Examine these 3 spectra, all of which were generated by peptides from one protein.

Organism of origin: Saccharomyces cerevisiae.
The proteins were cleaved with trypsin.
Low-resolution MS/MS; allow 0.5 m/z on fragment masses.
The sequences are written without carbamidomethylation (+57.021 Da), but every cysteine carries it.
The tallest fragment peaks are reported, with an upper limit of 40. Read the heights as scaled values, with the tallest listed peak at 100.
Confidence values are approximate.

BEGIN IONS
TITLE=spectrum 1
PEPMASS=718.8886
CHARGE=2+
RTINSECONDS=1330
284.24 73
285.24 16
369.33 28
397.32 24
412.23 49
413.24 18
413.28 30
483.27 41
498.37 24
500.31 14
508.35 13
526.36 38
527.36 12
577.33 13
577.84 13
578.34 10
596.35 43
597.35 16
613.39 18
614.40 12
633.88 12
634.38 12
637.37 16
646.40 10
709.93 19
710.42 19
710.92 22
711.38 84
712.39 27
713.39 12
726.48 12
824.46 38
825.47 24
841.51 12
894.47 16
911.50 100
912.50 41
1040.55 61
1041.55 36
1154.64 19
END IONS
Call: LGLLESLDLAHQQ
Reliability: confident, 99%
Lower-ranked matches: none in contention
Fragment annotation:
911.50	y8
711.38	y6
284.24	b3
1040.55	y9
412.23	y3
596.35	y5
483.27	y4
912.50	y8 M+1
526.36	b5
824.46	y7
1041.55	y9 M+1
369.33	a4
712.39	y6 M+1
397.32	b4
825.47	y7 M+1
498.37	a5
709.93	precursor-18^2+
613.39	b6
413.24	y3 M+1
597.35	y5 M+1
894.47	y8-17
577.33	y10^2+
508.35	b5-18
841.51	b8
726.48	b7
633.88	y11^2+
527.36	b5 M+1

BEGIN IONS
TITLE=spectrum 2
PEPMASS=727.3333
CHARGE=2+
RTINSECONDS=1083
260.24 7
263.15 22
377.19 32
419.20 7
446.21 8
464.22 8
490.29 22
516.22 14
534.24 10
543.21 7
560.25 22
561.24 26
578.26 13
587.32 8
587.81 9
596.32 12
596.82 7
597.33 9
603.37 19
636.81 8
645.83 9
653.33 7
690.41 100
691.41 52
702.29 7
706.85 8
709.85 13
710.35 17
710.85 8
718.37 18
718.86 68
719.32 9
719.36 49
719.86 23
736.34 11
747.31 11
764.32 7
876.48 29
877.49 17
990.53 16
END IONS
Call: FDNSNWSLDDIK
Reliability: confident, 99%
Lower-ranked matches: none in contention
Fragment annotation:
690.41	y6
691.41	y6 M+1
377.19	b3
876.48	y7
561.24	b5-17
560.25	b5-18
490.29	y4
263.15	b2
603.37	y5
718.37	precursor-18^2+
877.49	y7 M+1
990.53	y8
578.26	b5
596.32	y10^2+
736.34	a6
747.31	b6-17
446.21	b4-18
587.32	y10-18^2+
464.22	b4
260.24	y2
764.32	b6

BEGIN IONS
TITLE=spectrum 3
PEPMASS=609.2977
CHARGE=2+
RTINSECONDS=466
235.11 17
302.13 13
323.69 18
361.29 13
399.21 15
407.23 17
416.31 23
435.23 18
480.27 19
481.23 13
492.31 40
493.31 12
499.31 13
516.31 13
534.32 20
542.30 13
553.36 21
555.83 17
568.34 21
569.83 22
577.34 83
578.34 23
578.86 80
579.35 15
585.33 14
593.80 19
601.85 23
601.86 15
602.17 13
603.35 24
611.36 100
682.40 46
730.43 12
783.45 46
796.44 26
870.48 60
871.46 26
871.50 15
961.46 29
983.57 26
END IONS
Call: SM(ox)LSTEHQLR
Reliability: confident, 99%
Lower-ranked matches: none in contention
Fragment annotation:
870.48	y7
783.45	y6
682.40	y5
492.31	y8^2+
983.57	y8
871.46	y7 M+1
416.31	y3
553.36	y4
435.23	b4
235.11	b2
407.23	a4

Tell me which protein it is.
Meiotic sister chromatid recombination protein 1 (MSC1, Q03104).

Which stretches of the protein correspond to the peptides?
LGLLESLDLAHQQ (214-226), SMLSTEHQLR (360-369), FDNSNWSLDDIK (391-402).

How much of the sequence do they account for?
7% (35 of 513 residues).